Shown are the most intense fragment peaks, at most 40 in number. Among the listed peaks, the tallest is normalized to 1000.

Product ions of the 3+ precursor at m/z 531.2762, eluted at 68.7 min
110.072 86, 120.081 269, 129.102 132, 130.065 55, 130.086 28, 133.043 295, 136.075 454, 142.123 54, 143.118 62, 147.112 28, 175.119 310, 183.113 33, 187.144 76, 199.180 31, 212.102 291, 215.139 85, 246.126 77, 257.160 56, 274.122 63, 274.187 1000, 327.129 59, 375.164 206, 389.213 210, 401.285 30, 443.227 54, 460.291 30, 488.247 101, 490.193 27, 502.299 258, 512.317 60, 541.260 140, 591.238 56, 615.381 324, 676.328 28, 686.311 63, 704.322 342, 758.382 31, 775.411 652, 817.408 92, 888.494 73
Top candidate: LTDPNYLC(+57.02)LLDVR
Posterior probability: 99%
Elemental formula: C70H114N18O22S | Precursor error: -0.5 ppm | Bond coverage: 9 of 12 | Protein: Serine/threonine/tyrosine-interacting-like protein 1 (STYXL1, Q9Y6J8) | Position in protein: 25-37 | Taxon: Homo sapiens | Neutral mass: 1590.807 Da
Peak labels: y1 = 175.119; y2 = 274.187; y3 = 389.213; y4 = 502.299; y5 = 615.381; y6 = 775.411; y7 = 888.494; b2 = 215.139; b5 = 541.260; b6 = 704.322; b7 = 817.408; y2-NH3 = 257.160; y6-NH3 = 758.382; b6-H2O = 686.311; a2 = 187.144; a6 = 676.328; internal PN = 212.102; internal LC(+57.02)-CO = 246.126; internal LC(+57.02) = 274.122; internal DPN = 327.129; internal PNY = 375.164; internal PNYL = 488.247; internal DPNY = 490.193; immonium C(cam) = 133.043; immonium Y = 136.075

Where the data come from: Material from Homo sapiens was analysed. Sample details: material: ejaculated spermatozoa. Cleaved with trypsin. Fragmentation used: HCD.